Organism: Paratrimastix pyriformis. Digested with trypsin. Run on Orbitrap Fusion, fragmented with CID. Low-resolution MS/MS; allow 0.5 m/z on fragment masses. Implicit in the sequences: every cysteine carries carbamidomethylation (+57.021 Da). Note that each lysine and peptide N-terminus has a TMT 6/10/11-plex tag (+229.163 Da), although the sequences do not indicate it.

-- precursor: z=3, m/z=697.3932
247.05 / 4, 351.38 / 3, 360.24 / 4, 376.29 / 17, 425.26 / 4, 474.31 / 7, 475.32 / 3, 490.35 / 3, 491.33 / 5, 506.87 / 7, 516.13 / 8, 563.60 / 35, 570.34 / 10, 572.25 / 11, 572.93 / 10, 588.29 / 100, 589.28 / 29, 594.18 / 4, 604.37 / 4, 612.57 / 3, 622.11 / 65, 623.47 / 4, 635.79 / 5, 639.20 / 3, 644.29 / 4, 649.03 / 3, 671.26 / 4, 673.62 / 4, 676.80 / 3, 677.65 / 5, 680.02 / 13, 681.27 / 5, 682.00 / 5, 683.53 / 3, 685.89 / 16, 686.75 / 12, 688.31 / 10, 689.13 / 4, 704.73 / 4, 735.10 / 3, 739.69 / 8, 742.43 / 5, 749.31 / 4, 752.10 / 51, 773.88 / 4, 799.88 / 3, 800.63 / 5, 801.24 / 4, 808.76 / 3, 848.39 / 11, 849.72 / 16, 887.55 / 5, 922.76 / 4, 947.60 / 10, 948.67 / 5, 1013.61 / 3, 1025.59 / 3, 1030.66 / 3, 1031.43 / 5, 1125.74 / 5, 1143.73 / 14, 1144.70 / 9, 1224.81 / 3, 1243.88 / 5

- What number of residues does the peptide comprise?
  The peptide is 14 residues long.

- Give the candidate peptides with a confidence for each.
  1. GVVWEETIVM(+15.99)LPDK - confident

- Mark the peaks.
  y1: 376.29
y2: 491.33
y3: 588.29
y5: 848.39
y6: 947.60
b7: 1030.66
b8: 1143.73
b8 2+: 572.25
b9 2+: 622.11
b11 2+: 752.10
y3-H2O: 570.34
y4-H2O: 683.53
b8-H2O 2+: 563.60
y3 M+1: 589.28
y6 M+1: 948.67
b8 M+1: 1144.70

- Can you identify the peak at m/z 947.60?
  Ion: y6. m/z: 947.60. Corresponds to the last 6 residues (VMLPDK), charge 1+.

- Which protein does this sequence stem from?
  ATP-dependent RNA helicase DOB1 (PAPYR_3085, A0ABQ8UNS2), residues 218 to 231 (other genes whose proteins hold it: 1).

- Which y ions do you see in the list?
  y1, y2, y3, y5 and y6.

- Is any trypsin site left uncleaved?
  It has none.